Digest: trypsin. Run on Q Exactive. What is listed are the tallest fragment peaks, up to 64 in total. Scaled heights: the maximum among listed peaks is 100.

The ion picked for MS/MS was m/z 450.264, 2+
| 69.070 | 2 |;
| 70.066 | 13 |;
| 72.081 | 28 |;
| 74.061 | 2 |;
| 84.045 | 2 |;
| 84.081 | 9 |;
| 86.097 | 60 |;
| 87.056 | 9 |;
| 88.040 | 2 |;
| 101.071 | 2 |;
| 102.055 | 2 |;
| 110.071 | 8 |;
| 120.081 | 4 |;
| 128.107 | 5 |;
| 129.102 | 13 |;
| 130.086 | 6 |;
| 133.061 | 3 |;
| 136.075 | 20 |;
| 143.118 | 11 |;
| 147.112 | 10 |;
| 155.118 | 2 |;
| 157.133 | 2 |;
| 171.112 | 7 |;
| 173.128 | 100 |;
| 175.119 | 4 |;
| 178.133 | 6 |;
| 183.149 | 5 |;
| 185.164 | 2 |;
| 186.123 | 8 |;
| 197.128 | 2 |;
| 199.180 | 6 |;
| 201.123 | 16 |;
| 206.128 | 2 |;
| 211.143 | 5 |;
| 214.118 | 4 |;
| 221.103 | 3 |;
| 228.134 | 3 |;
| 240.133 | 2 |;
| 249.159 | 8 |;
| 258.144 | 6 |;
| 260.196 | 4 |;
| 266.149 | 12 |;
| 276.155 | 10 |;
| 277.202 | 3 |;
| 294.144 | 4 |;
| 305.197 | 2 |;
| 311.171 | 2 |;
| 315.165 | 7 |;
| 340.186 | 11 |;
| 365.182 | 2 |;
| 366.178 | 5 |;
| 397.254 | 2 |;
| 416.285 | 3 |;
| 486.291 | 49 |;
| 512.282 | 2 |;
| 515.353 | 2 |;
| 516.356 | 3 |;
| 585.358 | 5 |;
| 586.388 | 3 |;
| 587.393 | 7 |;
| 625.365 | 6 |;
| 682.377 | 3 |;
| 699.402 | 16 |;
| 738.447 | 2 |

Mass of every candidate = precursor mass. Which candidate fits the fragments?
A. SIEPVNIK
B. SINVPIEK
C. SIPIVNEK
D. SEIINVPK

B

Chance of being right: 99%
Assigned peaks:
y1 147.112
y2 276.155
y4 486.291
y5 585.358
y6 699.402
b2 201.123
b3 315.165
y1-18 129.102
y1-17 130.086
y2-18 258.144
y6-17 682.377
a2 173.128
internal-PI-28 183.149
internal-NV-28 186.123
internal-VP 197.128
internal-PI 211.143
internal-NV 214.118
internal-IN 228.134
internal-NVP 311.171
internal-PIE 340.186
immonium P 70.066
immonium V 72.081
immonium E-18 84.045
immonium K-17 84.081
immonium L/I 86.097
immonium N 87.056
immonium E 102.055